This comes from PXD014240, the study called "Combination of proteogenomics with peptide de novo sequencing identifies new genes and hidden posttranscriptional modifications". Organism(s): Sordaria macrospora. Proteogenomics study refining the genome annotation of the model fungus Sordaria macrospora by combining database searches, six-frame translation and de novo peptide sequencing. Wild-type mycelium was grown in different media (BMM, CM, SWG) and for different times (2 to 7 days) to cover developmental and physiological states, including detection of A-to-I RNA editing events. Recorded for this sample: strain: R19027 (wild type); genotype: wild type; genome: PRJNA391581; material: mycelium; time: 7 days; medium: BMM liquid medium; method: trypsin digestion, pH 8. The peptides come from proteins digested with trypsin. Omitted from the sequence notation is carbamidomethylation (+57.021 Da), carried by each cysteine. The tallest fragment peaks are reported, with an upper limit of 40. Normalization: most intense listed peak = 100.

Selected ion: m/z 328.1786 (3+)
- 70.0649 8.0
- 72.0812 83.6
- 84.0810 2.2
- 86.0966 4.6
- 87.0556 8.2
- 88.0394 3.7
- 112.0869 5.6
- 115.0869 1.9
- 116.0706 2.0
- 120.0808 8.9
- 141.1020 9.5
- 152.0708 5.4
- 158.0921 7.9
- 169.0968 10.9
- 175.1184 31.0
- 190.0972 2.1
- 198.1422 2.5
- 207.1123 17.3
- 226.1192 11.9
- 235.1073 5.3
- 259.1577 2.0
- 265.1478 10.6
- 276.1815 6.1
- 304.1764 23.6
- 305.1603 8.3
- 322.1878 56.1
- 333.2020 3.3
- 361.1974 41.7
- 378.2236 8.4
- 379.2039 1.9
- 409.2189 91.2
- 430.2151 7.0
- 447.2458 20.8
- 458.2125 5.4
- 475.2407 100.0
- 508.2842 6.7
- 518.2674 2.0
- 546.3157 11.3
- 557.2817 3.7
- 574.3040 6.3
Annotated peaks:
475.2407: b4
409.2189: y3
72.0812: imm. V
322.1878: y2
361.1974: b3
175.1184: y1
304.1764: b2
447.2458: a4
207.1123: SF-28 internal
546.3157: a5
120.0808: imm. F
305.1603: y2-17
87.0556: imm. N
158.0921: y1-17
508.2842: y4
574.3040: b5
276.1815: a2
112.0869: imm. R-17
458.2125: b4-17
235.1073: SF internal
557.2817: b5-17
333.2020: a3
First choice: RFGNVSFR
Probability: 99%
Modifications: none
Molecular formula: C44H67N15O11
Calculated mass: 981.5144 Da
Error: -0.5 ppm
Explained intensity: 85%
Bond coverage: 6 of 7
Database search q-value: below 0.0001
Taxon: Sordaria macrospora
Measured neutral mass: 981.514 Da